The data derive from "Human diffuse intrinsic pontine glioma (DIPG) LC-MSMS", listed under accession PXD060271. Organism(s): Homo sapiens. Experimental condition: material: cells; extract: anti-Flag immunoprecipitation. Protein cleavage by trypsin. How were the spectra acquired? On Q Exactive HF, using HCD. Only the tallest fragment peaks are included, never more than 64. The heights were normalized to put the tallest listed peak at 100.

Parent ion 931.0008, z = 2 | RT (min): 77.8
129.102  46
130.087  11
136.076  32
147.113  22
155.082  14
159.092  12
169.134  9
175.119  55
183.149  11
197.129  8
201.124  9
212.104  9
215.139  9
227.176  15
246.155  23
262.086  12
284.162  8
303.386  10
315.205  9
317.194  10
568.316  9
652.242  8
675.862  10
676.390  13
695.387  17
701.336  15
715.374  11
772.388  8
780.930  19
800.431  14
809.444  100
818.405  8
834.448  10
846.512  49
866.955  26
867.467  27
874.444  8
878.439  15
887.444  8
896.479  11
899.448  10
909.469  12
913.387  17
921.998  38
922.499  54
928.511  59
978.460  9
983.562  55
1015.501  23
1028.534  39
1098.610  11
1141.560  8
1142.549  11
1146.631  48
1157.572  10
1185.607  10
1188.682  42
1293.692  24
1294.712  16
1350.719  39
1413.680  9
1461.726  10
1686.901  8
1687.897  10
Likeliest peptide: KDGPLGFYHGLSSTLLR
Probability correct: 99%
Monoisotopic mass: 1859.9894 Da | Precursor error: -1.3 ppm | Matched intensity: 54% | Cleavages seen: 10 of 16 | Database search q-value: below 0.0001 | Protein match: Mitochondrial ornithine transporter 1 (SLC25A15, Q9Y619) | Measured neutral mass: 1859.987 Da | Residues whose order the peaks leave open: P4-L5, G10-L11, S12-L16
Matched peaks: 175.119 = y1+ +R; 846.512 = y8+; 983.562 = y9+ +H; 1146.631 = y10+ +Y; 1293.692 = y11+ +F; 1350.719 = y12+ +G; 675.862 = y12++; 780.930 = y14++ +PL; 809.444 = y15++ +G; 866.955 = y16++ +D; 568.316 = b6+; 715.374 = b7+ +F; 878.439 = b8+ +Y; 1015.501 = b9+ +H; 1185.607 = b11+ +GL; 1686.901 = b16+; 800.431 = y15-H2O++; 921.998 = precursor-H2O++; 922.499 = precursor-NH3++; 155.082 = internal GP; 197.129 = internal TL-H2O; 201.124 = internal LS; 215.139 = internal TL; 227.176 = internal LL; 136.076 = Y immonium; 1687.897 = b16+ isotope